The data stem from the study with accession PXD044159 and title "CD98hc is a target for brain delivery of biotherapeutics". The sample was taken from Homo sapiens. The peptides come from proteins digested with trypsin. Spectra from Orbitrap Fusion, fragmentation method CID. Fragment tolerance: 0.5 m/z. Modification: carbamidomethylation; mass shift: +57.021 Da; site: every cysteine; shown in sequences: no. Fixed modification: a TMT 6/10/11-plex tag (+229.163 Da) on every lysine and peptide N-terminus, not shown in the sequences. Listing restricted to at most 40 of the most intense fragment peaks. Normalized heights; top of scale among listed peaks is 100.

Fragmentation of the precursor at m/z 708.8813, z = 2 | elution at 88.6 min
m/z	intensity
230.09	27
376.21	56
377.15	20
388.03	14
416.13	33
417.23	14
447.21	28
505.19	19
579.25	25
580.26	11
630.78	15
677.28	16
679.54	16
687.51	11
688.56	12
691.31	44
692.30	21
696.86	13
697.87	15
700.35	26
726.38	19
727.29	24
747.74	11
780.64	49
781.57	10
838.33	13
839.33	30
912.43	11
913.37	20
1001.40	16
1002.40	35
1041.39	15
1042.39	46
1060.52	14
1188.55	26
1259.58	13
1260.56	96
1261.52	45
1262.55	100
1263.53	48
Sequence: GEYFWEK [99%]
Modifications: only the fixed ones
Calculated mass: 1415.7491 Da
Precursor error: -0.7 ppm
Bond coverage: 5 of 6
Source protein: von Willebrand factor (VWF, P04275)
Species: Homo sapiens
Matched peaks: 376.21 y1, 377.15 y1 iso1, 388.03 a2, 416.13 b2, 505.19 y2, 579.25 b3, 580.26 b3 iso1, 691.31 y3, 692.30 y3 iso1, 726.38 b4, 838.33 y4, 912.43 b5, 1001.40 y5, 1041.39 b6